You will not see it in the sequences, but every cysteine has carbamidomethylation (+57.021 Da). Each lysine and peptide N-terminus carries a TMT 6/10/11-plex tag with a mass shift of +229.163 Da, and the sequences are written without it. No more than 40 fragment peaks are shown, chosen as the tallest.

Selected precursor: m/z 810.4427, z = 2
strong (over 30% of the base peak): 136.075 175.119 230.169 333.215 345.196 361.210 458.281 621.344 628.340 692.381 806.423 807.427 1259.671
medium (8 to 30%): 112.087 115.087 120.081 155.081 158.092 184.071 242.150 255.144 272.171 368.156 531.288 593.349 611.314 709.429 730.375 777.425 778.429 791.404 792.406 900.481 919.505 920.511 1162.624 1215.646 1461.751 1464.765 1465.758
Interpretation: MPTGNIGISFTPR - 99%
PTMs: only the fixed ones
Formula: C69[13C]4H119N18[15N]O20S
Intensity explained: 39%
Backbone bonds with an ion: 8 of 12
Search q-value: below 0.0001
Neutral mass: 1618.871 Da
Assignments: {"112.087": "Imm-R-NH3", "120.081": "Imm-F", "158.092": "y1-NH3+", "175.119": "y1+", "230.169": "tag ion", "255.144": "y2-NH3+", "272.171": "y2+", "333.215": "a1+", "361.210": "b1+", "531.288": "y10++", "730.375": "b5+", "777.425": "y7+", "900.481": "b7+", "1162.624": "y11+", "1259.671": "y12+"}

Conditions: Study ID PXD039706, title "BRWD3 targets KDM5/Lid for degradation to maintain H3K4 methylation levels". The analysed material came from Drosophila melanogaster. Experimental condition: material: embryos; time: 18-24 h after egg laying; extract: anti-HA immunoprecipitation; mixed conditions: BRWD3-HA IP and Oregon-R control IP, 3 replicates each. Protein cleavage by trypsin. Acquisition details: instrument Orbitrap Fusion, fragmentation HCD.